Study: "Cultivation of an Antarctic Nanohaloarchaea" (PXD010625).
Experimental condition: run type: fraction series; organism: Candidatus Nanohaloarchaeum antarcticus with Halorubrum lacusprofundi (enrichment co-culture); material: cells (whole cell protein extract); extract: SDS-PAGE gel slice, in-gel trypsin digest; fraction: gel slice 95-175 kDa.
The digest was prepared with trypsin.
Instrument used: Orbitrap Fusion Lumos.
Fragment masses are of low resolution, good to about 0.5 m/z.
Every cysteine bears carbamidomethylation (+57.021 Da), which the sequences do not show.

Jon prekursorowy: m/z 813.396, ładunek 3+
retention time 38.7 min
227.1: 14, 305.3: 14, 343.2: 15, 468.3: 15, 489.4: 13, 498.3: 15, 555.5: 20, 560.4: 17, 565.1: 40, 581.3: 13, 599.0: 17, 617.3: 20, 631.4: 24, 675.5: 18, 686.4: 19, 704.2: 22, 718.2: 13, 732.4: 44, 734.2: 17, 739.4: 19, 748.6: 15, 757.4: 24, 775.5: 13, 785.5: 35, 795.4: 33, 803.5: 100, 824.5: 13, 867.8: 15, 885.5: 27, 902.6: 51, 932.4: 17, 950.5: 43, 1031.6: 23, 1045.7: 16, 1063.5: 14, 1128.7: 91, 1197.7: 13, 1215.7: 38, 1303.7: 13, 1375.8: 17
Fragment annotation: {"y9+": 803.5, "y12+": 1128.7, "y10+": 902.6, "y8+": 732.4, "b9+": 950.5, "y12++": 565.1, "y13+": 1215.7, "y9-H2O+ or b8-H2O+": 785.5, "y10-NH3+": 885.5, "y7+": 631.4, "y11+": 1031.6, "b7+ or b13++": 704.2, "b6+": 617.3, "y6+": 560.4, "b9-H2O+": 932.4, "y14+": 1375.8, "b10+": 1063.5, "y3+": 305.3, "y5+": 489.4, "y13-H2O+": 1197.7}
Match: SGIEDDSVFLCSPEVATAAAITGK (prob. 0.99)
Theoretical neutral mass: 2437.1683 Da; Explained intensity: 66%; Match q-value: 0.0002; Measured neutral mass: 2437.166 Da; Order not shown by the fragments: S1-D6, S7-F9, A20-I21, T22-K24